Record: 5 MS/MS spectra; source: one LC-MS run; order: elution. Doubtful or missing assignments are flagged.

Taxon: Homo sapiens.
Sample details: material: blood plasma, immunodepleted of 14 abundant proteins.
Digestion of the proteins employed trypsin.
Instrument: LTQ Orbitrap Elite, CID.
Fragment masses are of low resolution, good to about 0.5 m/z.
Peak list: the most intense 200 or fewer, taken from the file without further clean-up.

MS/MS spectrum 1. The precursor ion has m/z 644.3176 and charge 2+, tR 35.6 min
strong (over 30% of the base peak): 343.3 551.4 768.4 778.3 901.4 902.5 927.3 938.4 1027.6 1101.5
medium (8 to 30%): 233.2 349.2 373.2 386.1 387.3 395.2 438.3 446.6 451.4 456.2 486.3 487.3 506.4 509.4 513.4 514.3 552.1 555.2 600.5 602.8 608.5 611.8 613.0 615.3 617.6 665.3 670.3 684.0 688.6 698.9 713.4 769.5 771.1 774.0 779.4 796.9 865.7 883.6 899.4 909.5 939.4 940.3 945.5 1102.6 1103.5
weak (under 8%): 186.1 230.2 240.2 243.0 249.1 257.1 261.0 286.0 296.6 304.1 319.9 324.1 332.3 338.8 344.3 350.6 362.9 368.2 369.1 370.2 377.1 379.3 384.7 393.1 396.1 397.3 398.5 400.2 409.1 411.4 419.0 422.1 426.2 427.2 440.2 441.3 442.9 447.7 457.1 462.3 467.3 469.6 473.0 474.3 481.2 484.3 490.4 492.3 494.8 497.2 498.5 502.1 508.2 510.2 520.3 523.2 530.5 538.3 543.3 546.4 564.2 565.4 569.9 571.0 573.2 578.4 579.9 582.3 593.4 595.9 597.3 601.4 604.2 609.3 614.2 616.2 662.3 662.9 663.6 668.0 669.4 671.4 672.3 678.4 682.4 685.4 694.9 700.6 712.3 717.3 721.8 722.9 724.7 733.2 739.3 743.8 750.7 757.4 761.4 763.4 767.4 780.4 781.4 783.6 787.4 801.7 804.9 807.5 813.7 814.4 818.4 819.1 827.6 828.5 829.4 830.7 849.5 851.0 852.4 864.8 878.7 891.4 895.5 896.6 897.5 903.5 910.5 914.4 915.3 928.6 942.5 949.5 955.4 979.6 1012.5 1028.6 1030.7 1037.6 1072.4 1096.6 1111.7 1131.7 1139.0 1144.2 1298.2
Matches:
  EMSGS(fo)PASGIPVK (prob. 90%)
Bond coverage: 8 of 12 | Neutral mass: 1286.621 Da
Annotation: 343.3 (y3), 456.2 (y4), 513.4 (y5), 600.5 (y6), 768.4 (y8), 883.6 (y9), 940.3 (y10), 1027.6 (y11), 514.3 (y11^2), 520.3 (b5), 945.5 (b10), 438.3 (y4-H2O), 670.3 (b7-H2O), 757.4 (b8-H2O), 814.4 (b9-H2O), 927.3 (b10-H2O), 233.2 (a2), 457.1 (y4 13C), 601.4 (y6 13C), 769.5 (y8 13C), 1028.6 (y11 13C)

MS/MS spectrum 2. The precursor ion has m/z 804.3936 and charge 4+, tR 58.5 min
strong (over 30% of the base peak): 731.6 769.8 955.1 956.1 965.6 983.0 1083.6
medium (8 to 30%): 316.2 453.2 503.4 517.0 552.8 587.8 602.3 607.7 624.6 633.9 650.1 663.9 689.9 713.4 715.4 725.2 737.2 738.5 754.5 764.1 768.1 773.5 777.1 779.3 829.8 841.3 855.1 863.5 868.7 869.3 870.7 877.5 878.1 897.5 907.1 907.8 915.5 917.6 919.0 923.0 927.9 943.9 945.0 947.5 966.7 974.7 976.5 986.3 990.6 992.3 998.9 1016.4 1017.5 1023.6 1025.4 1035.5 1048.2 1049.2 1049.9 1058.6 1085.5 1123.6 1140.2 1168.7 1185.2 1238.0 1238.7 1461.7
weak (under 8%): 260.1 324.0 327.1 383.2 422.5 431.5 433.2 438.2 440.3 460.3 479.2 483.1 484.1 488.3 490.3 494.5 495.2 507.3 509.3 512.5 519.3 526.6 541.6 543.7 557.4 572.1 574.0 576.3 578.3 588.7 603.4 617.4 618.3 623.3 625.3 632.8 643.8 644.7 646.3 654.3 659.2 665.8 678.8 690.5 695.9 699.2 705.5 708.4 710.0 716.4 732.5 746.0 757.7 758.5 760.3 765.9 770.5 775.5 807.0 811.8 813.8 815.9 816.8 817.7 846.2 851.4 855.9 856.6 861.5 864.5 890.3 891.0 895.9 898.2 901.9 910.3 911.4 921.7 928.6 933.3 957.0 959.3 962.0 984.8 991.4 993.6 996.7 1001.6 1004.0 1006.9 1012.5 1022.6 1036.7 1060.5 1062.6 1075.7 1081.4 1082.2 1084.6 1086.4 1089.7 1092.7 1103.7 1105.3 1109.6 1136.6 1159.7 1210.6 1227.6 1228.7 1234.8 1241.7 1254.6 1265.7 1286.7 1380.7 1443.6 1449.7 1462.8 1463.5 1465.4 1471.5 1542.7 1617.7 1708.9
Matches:
  (fo)-GHVLFRPTVSQQQSC(cam)PTC(cam)STSLLNGHFK (prob. 75%)
Neutral mass: 3213.545 Da
Annotation: 488.3 (y4), 602.3 (y5), 715.4 (y6), 915.5 (y8), 1016.4 (y9), 1103.7 (y10), 1461.7 (y13), 731.6 (y13^2), 1708.9 (y15), 855.1 (y15^2), 919.0 (y16^2), 983.0 (y17^2), 1140.2 (y20^2), 965.6 (y25^3), 738.5 (b6), 1035.5 (b9), 689.9 (b12^2), 877.5 (b15^2), 976.5 (b17^2), 897.5 (y8-H2O), 1085.5 (y10-H2O), 1185.2 (b21-H2O^2), 603.4 (y5 13C), 716.4 (y6 13C), 1086.4 (y10-H2O 13C), 1462.8 (y13 13C)

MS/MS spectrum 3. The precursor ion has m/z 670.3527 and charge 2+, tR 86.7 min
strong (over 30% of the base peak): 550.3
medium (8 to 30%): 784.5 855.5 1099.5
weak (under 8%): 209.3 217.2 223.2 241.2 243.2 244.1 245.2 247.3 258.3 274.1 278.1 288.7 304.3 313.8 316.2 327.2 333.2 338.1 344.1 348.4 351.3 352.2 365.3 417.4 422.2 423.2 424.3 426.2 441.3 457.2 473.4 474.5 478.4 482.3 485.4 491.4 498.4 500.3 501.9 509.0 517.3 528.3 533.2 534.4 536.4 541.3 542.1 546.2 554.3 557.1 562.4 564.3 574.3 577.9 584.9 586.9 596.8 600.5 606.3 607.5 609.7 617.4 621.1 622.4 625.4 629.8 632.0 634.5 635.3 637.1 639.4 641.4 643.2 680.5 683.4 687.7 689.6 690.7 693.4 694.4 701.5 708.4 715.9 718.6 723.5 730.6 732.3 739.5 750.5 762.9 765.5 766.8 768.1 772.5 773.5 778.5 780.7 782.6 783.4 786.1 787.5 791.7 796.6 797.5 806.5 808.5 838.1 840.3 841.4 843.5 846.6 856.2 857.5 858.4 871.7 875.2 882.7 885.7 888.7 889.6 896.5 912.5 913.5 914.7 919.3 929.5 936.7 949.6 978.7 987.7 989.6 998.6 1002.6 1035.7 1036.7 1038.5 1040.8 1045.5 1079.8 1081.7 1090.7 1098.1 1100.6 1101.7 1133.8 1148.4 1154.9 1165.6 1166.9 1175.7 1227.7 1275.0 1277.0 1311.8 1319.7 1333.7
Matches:
  (fo)-LVPFATELHER (prob. 85%)
Bond coverage: 8 of 10 | Protein match: Apolipoprotein A-IV (APOA4, P06727) | Neutral mass: 1338.691 Da
Annotation: 304.3 (y2), 441.3 (y3), 554.3 (y4), 683.4 (y5), 784.5 (y6), 855.5 (y7), 1002.6 (y8), 1099.5 (y9), 550.3 (y9^2), 485.4 (b4), 1036.7 (b9), 1081.7 (y9-H2O), 541.3 (y9-H2O^2), 1100.6 (y9 13C)

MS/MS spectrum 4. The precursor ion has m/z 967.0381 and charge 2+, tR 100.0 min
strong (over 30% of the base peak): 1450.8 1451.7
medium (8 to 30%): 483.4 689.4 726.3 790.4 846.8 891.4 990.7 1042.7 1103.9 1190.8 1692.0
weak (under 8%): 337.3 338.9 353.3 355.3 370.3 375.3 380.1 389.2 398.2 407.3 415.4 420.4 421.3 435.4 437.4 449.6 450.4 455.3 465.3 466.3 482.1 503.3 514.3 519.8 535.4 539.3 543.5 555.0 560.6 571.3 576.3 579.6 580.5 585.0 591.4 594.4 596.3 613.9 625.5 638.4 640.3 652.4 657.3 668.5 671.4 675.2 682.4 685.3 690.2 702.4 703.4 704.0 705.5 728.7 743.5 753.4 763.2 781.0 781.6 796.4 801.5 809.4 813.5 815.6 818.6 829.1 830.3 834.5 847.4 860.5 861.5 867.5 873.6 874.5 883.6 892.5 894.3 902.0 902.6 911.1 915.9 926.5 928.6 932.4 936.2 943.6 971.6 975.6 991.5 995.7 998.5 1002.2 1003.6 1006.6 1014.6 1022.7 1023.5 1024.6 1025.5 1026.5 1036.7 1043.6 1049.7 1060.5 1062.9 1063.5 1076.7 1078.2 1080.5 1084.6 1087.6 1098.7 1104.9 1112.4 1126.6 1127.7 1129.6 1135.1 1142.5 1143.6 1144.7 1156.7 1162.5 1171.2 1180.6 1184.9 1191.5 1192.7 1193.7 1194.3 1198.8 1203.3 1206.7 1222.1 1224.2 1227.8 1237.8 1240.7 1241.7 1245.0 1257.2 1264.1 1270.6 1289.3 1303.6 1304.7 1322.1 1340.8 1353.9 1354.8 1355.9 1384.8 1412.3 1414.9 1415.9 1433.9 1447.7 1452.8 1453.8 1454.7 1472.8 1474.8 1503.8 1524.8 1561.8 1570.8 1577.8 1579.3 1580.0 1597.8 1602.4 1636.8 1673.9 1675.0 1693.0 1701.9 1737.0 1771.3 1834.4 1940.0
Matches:
  LQLQPYSLVTTLNSDLK (prob. 99%)
Bond coverage: 12 of 16 | Protein match: Apolipoprotein B-100 (APOB, P04114) | Neutral mass: 1932.062 Da
Annotation: 375.3 (y3), 576.3 (y5), 689.4 (y6), 891.4 (y8), 990.7 (y9), 1103.9 (y10), 1190.8 (y11), 1353.9 (y12), 1450.8 (y13), 1692.0 (y15), 846.8 (y15^2), 355.3 (b3), 483.4 (b4), 580.5 (b5), 743.5 (b6), 830.3 (b7), 1042.7 (b9), 1143.6 (b10), 873.6 (y8-H2O), 1433.9 (y13-NH3), 465.3 (b4-H2O), 466.3 (b4-NH3), 813.5 (b7-NH3), 926.5 (b8-NH3), 1024.6 (b9-H2O), 726.3 (y13^2 or b6-NH3), 790.4 (y7 or y14^2), 874.5 (y8-H2O 13C), 892.5 (y8 13C), 1025.5 (b9-H2O 13C), 1043.6 (b9 13C), 1104.9 (y10 13C), 1354.8 (y12 13C), 1451.7 (y13 13C), 1693.0 (y15 13C)

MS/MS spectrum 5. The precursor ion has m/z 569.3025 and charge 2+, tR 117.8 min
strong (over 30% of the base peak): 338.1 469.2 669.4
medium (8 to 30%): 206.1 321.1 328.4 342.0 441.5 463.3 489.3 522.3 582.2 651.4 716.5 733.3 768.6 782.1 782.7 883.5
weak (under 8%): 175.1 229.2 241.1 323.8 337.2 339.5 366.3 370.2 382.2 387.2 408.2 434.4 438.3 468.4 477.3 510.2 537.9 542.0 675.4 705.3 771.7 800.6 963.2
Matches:
  (fo)-LIDVISMYR (prob. 90%)
Bond coverage: 5 of 8 | Protein match: Apolipoprotein B-100 (APOB, P04114) | Neutral mass: 1136.590 Da
Annotation: 175.1 (y1), 338.1 (y2), 768.6 (y6), 883.5 (y7), 370.2 (b3), 582.2 (b5), 800.6 (b7), 321.1 (y2-NH3), 342.0 (a3), 469.2 (y3 or b4), 651.4 (b6-H2O or y5-H2O), 669.4 (y5 or b6)